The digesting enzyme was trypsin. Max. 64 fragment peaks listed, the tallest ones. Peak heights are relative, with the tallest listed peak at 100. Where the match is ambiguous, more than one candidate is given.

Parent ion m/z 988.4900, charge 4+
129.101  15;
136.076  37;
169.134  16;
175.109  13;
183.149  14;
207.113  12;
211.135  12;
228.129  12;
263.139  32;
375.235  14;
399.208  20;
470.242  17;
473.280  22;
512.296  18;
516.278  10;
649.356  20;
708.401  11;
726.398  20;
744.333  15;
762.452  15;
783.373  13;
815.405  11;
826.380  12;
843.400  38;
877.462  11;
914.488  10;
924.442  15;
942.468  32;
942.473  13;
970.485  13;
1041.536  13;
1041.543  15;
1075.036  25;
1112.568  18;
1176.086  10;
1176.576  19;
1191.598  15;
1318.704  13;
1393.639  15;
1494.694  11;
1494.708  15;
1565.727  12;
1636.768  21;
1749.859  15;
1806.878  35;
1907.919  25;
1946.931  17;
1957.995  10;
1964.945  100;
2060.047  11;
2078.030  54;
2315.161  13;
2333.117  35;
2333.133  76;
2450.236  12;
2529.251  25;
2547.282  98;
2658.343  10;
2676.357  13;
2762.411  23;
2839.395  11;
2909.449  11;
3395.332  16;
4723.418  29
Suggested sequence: VQDWTNVVVAYEPVW(ox)AIGTGLAATSDDAQDIHHSIR
Assignment confidence: 0.75
Could also be: VQDWTNVVVAYEP(ox)VWAIGTGLAATSDDAQDIHHSIR (0.10)
Too few site-determining ions to place the modification firmly.
Observed mass: 3949.931 Da
Assignments (first sequence): 375.235 (y3); 512.296 (y4); 649.356 (y5); 762.452 (y6); 877.462 (y7); 1191.598 (y10); 1393.639 (y12); 1494.694 (y13); 1565.727 (y14); 783.373 (y14++); 1636.768 (y15); 1749.859 (y16); 1806.878 (y17); 1907.919 (y18); 1964.945 (y19); 2078.030 (y20); 1075.036 (y21++); 1176.086 (y22++); 2450.236 (y23); 2547.282 (y24); 2839.395 (y26); 744.333 (b6); 843.400 (b7); 942.468 (b8); 1041.536 (b9); 1112.568 (b10); 2315.161 (b21); 1946.931 (y19-H2O); 2060.047 (y20-H2O); 2333.133 (y22-H2O); 2529.251 (y24-H2O); 2658.343 (y25-H2O); 826.380 (b7-NH3); 924.442 (b8-H2O); 815.405 (a7); 470.242 (int. PVW(ox)A); 136.076 (immonium Y)